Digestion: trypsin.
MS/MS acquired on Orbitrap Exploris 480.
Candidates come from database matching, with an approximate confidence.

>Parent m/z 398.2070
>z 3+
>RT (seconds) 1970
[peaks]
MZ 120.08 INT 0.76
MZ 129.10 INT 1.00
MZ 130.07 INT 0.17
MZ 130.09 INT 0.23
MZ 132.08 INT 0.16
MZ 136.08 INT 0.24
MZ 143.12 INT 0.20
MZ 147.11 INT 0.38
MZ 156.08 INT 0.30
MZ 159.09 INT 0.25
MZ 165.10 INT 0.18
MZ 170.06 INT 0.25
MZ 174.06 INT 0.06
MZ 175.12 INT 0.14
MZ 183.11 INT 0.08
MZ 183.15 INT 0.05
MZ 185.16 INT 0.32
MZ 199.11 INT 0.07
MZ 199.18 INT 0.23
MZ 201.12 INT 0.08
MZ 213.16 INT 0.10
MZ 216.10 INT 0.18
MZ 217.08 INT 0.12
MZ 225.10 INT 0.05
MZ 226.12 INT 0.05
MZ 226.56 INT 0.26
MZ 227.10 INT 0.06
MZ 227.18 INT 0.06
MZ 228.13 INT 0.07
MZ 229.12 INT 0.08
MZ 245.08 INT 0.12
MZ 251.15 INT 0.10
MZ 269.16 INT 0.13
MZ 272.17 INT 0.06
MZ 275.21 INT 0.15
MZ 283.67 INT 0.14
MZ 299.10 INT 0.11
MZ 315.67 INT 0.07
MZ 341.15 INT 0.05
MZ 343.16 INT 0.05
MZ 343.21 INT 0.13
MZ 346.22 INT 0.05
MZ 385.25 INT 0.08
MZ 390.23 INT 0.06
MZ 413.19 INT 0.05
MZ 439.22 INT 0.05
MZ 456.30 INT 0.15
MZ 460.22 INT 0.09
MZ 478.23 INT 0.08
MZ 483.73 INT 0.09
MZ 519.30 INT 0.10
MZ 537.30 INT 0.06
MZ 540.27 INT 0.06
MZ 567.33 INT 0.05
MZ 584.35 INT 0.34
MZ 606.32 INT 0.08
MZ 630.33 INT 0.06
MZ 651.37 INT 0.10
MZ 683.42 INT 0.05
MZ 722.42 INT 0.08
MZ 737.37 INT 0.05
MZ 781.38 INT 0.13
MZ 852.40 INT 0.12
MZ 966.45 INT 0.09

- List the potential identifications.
  ILNDMKEAMK
ID confidence: 0.99

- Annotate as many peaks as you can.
  y1-18 (129.10) | y1-17 (130.09) | y1 (147.11) | a2 (199.18) | b2 (227.18) | b4-17 (439.22) | y4-18 (460.22) | y4 (478.23) | y8^2+ (483.73) | y9^2+ (540.27) | y5 (606.32) | y6 (737.37) | y7 (852.40) | y8 (966.45)

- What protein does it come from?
  Glutamyl-tRNA amidotransferase (CBS1_02435, A0ABX5QQX3), residues 7 to 16.